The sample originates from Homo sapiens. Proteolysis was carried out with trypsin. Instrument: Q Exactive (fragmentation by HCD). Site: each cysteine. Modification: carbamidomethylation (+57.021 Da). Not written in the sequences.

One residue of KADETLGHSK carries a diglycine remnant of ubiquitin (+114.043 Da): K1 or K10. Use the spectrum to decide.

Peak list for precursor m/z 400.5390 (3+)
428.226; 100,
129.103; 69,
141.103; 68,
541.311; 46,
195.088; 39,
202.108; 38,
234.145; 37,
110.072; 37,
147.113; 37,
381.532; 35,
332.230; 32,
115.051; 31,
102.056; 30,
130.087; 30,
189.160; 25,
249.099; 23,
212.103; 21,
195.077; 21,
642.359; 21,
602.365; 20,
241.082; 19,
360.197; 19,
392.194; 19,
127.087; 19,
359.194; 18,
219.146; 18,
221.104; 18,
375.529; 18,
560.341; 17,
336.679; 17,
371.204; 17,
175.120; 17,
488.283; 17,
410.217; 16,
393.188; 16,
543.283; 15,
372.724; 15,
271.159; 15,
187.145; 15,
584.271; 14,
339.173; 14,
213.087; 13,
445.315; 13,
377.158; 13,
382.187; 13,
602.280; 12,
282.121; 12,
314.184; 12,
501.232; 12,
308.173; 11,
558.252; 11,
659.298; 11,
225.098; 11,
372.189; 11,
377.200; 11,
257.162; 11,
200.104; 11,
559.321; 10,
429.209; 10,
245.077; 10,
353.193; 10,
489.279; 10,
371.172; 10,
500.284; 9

The site is K1, that is, K[+114.0429]ADETLGHSK. There is a fit between y2 at 234.145, y4 at 428.226 and y5 at 541.311 and K1, and none between y2 at 234.145, y4 at 428.226 and y5 at 541.311 and K10.

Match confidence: 0.99
What each peak is: 102.06 imm E, 110.07 imm H, 129.10 y1-18, 130.09 y1-17, 147.11 y1, 234.15 y2, 271.16 y5(2+), 282.12 int. GHS, 308.17 int. LGH, 314.18 b2, 353.19 y3-18, 371.20 y3, 377.20 y7-18(2+), 410.22 y4-18, 428.23 y4, 429.21 b3, 541.31 y5, 558.25 b4, 642.36 y6, 659.30 b5